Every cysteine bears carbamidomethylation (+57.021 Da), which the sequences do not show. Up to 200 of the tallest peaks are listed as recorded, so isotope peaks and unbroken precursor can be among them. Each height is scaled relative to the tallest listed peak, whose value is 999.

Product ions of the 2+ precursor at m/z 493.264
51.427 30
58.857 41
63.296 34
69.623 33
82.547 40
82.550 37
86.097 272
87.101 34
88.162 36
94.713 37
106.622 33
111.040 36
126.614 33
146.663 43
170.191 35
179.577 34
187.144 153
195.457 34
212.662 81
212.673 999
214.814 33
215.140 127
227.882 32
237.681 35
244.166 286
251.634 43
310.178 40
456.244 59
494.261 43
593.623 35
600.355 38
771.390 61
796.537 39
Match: ITTDVPDPK
Estimated probability: 0.90
Modified residues: none; Molecular formula: C43H72N10O16; Calculated monoisotopic mass: 984.5128 Da; Intensity explained: 34%; Backbone bonds with an ion: 3 of 8; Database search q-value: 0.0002; From protein: Pim1 protein RNA transporter 2 (CNAG_06545, J9VVU6); Protein positions: 173-181; Observed mass: 984.513 Da
Matched peaks: y(2) +PK 244.166; y(4) +PD 456.244; y(7) +TDV 771.390; b(2) +IT 215.140; a(2) 187.144; immonium L/I 86.097; immonium L/I 13C 87.101

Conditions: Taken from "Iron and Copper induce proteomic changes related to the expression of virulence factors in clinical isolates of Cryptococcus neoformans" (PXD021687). In terms of species, the sample is from Cryptococcus neoformans VNI. Conditions of this sample: strain: clinical isolate 2807 (VNI); material: cytoplasmic protein extract of yeast cells; medium: minimal medium. The protein sample was treated with trypsin for digestion. Instrument used: Q Exactive HF.